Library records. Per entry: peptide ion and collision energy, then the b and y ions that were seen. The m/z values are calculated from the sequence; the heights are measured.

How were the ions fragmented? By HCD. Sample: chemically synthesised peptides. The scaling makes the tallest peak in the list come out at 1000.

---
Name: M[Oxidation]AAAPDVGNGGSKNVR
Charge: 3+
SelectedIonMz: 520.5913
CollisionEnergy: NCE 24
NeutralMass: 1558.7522
masses: [175.119, 219.080, 290.117, 361.154, 444.736, 494.270, 551.784, 600.310, 635.829, 671.347, 706.866, 717.400, 888.465]
heights: [8, 307, 187, 166, 42, 114, 58, 1000, 548, 626, 147, 15, 25]
assignment: ["y1", "b2", "b3", "b4", "y9^2", "y10^2", "y11^2", "y12^2", "y13^2", "y14^2", "y15^2", "y7", "y9"]

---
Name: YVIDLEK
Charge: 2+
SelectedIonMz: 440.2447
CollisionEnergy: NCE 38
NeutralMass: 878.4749
masses: [147.113, 276.155, 389.239, 504.266, 617.350, 716.419]
heights: [1000, 270, 370, 475, 394, 91]
assignment: ["y1", "y2", "y3", "y4", "y5", "y6"]

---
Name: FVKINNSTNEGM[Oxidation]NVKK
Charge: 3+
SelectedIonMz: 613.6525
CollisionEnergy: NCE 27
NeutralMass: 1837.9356
masses: [147.113, 247.144, 275.208, 402.224, 468.234, 488.319, 488.323, 518.758, 676.317, 676.319, 692.376, 732.859, 733.341, 796.907, 935.461]
heights: [133, 185, 97, 95, 116, 105, 105, 105, 163, 163, 192, 365, 281, 1000, 258]
assignment: ["y1", "b2", "y2", "b7^2", "y8^2", "y4", "b4", "y9^2", "y12^2", "b12^2", "y6", "y13^2", "b13^2", "y14^2", "y8"]

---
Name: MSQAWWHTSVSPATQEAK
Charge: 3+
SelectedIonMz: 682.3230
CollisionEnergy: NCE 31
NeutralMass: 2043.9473
masses: [147.113, 218.150, 219.080, 372.698, 416.214, 418.175, 475.251, 576.299, 628.318, 647.336, 721.357, 744.389, 814.397, 831.421, 849.915, 930.489, 957.461, 1017.521, 1118.569, 1255.628]
heights: [641, 390, 383, 192, 91, 112, 135, 142, 645, 390, 124, 938, 300, 984, 665, 365, 1000, 507, 703, 459]
assignment: ["y1", "y2", "b2", "y7^2", "y8^2", "b4", "y4", "y5", "y12^2", "y6", "y13^2", "y7", "y14^2", "y8", "y15^2", "y9", "y17^2", "y10", "y11", "y12"]

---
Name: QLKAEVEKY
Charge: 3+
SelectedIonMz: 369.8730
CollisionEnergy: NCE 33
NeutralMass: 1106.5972
masses: [182.081, 310.176, 370.245, 433.735, 439.219, 463.769, 538.287, 667.330, 738.367]
heights: [658, 1000, 93, 88, 498, 229, 200, 63, 121]
assignment: ["y1", "y2", "b3", "y7^2", "y3", "b8^2", "y4", "y5", "y6"]

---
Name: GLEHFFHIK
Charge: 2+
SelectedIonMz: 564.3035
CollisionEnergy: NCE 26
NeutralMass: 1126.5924
masses: [147.113, 171.113, 219.111, 260.197, 300.155, 397.256, 414.729, 434.709, 437.214, 479.251, 491.251, 535.793, 544.324, 584.283, 691.393, 731.351, 828.452, 868.410, 957.494, 981.494]
heights: [891, 539, 49, 607, 91, 248, 1000, 744, 365, 756, 444, 178, 313, 259, 570, 228, 321, 586, 236, 312]
assignment: ["y1", "b2", "b4^2", "y2", "b3", "y3", "y6^2", "b7^2", "b4", "y7^2", "b8^2", "y8^2", "y4", "b5", "y5", "b6", "y6", "b7", "y7", "b8"]

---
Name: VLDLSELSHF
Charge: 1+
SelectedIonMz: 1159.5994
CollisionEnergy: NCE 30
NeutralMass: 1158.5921
masses: [213.160, 303.145, 328.187, 390.177, 441.271, 503.261, 528.303, 632.304, 657.345, 719.336, 770.429, 832.420, 857.461, 947.447, 994.520]
heights: [76, 1000, 454, 699, 124, 359, 95, 138, 333, 238, 128, 228, 166, 88, 160]
assignment: ["b2", "y2", "b3", "y3", "b4", "y4", "b5", "y5", "b6", "y6", "b7", "y7", "b8", "y8", "b9"]

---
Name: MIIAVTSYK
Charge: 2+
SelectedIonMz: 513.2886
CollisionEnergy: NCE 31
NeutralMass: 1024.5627
masses: [147.113, 245.132, 299.166, 310.176, 358.216, 391.226, 397.208, 429.253, 498.256, 528.321, 597.324, 629.369, 668.361, 781.445, 894.529]
heights: [33, 455, 4, 85, 55, 21, 132, 22, 215, 1, 221, 1, 517, 1000, 110]
assignment: ["y1", "b2", "y5^2", "y2", "b3", "y7^2", "y3", "b4", "y4", "b5", "y5", "b6", "y6", "y7", "y8"]

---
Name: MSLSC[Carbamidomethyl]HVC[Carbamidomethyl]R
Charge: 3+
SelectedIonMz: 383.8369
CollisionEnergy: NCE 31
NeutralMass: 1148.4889
masses: [175.119, 219.080, 286.142, 335.150, 366.157, 409.673, 434.218, 466.215, 509.731, 571.277, 731.308, 818.340]
heights: [212, 90, 418, 350, 415, 706, 530, 269, 353, 711, 403, 1000]
assignment: ["y1", "b2", "y4^2", "y2", "y5^2", "y6^2", "y3", "y7^2", "y8^2", "y4", "y5", "y6"]